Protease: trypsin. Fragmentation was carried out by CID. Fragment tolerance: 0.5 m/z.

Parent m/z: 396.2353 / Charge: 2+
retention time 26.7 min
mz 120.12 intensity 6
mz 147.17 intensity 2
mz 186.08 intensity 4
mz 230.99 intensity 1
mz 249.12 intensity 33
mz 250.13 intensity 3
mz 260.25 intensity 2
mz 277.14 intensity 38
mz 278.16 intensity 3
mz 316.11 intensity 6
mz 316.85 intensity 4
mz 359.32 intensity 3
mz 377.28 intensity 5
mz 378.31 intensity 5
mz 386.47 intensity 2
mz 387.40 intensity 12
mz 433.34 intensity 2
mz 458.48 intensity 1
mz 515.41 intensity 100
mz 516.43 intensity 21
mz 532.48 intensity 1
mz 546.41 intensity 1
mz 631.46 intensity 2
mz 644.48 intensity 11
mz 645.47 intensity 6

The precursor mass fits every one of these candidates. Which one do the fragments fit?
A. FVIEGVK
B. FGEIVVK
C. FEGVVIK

C

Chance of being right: 0.99
Peaks accounted for:
147.17 y1
249.12 a2
260.25 y2
277.14 b2
316.11 b3-H2O
359.32 y3
387.40 precursor-H2O 2+
433.34 b4
515.41 y5
516.43 y5 M+1
644.48 y6
645.47 b6